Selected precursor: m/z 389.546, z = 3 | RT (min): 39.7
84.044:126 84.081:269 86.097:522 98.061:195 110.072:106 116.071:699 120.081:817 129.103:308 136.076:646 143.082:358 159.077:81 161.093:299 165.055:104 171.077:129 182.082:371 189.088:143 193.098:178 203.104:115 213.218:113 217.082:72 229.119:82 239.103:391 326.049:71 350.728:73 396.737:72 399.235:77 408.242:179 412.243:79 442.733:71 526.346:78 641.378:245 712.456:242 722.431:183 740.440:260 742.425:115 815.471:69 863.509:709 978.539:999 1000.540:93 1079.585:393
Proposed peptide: STDAIRGKVGY
Estimated confidence: confident, 99%
Monoisotopic mass: 1165.6091 Da | Matched intensity: 49% | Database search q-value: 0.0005 | Neutral mass: 1165.616 Da | Order not fixed by the main ion series: I5-V9
Assigned peaks:
84.08 K-NH3 immonium
86.10 L/I immonium
136.08 Y immonium
161.09 a2
171.08 b2-H2O
182.08 y1
189.09 b2
217.08 int. TD
239.10 y2
396.74 y7^2
863.51 y8
978.54 y9
1079.59 y10

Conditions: Sample organism: Homo sapiens. Experimental condition: extract: MHC class I immunoprecipitated peptides. Protease digestion: not performed. Data acquired on orbitrap.